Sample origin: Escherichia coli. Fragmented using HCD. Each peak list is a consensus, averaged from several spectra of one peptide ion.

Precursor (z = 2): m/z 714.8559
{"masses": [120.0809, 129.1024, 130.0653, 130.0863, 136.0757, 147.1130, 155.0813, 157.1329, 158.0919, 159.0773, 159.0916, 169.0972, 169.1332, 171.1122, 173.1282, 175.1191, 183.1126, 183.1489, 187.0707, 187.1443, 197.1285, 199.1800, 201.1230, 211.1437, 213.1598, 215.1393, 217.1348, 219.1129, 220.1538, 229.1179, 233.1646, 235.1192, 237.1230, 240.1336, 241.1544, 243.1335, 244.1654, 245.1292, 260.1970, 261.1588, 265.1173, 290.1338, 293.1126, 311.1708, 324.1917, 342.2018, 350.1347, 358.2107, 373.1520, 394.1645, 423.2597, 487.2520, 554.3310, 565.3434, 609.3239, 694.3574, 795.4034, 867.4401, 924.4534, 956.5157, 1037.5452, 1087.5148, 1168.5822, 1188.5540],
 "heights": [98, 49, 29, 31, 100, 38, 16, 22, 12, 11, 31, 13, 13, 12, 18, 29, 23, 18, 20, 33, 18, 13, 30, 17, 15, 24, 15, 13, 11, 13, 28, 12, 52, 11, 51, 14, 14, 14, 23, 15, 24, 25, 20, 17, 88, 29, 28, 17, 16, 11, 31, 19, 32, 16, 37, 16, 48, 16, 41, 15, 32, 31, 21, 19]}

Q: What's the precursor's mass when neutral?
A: A neutral mass of 1427.697 Da follows from (m/z − 1.00728) × 2.

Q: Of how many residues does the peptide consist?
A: A total of 11 residues.

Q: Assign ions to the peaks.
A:
y1	147.1130
y2	260.1970
y3	423.2597
y5	609.3239
y6	795.4034
y7	924.4534
y8	1087.5148
y9	1188.5540
b2	241.1544
b3	342.2018
y1-H2O	129.1024
y1-NH3	130.0863
b3-H2O	324.1917
b4-H2O	487.2520
a2	213.1598
int(GEY)	350.1347
int(EWG)	373.1520
int(TYE)	394.1645
immonium Y	136.0757
immonium W	159.0916

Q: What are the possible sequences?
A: (+27.99)-IVTYEWGEYLK 99%

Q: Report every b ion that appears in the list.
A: b2 and b3.

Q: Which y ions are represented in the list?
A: y1, y2, y3, y5, y6, y7, y8 and y9.

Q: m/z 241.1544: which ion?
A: The peak at m/z 241.1544 comes from b2, that is, the first 2 residues (IV), charge 1+.